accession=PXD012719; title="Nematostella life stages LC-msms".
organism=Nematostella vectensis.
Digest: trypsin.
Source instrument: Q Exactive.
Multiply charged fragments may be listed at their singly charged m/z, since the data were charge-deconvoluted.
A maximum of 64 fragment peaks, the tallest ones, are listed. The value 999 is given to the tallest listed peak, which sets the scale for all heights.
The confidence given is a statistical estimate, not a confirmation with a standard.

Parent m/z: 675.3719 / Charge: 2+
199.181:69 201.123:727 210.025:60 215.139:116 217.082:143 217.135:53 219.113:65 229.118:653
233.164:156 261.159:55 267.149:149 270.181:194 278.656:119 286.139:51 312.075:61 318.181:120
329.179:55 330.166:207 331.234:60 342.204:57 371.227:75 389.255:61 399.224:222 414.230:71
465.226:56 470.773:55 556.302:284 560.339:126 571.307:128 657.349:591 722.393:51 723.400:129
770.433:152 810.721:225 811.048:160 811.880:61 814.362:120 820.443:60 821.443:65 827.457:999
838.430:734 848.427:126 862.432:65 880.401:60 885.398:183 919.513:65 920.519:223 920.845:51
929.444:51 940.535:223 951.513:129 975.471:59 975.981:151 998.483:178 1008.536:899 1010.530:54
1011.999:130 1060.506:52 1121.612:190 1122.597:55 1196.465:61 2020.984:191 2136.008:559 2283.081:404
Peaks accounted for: 331.234 (y3); 560.339 (y6); 723.400 (y7); 838.430 (y8); 951.513 (y9); 1008.536 (y10); 1121.612 (y11); 229.118 (b2); 342.204 (b3); 399.224 (b4); 201.123 (a2); 371.227 (a4); 286.139 (int GID)
Shortlist:
* DLLGIDYSAAAIK (prob. 0.99)
Elemental formula: C61H100N14O20
Explained intensity: 34%
Backbone bonds with an ion: 7 of 12
Source protein: Protein-lysine N-methyltransferase NEMVEDRAFT_v1g198391 (NEMVEDRAFT_v1g198391, A7RKE2)
Protein positions: 91-103
Order not shown by the fragments: D1-L2, S8-A10, A11-K13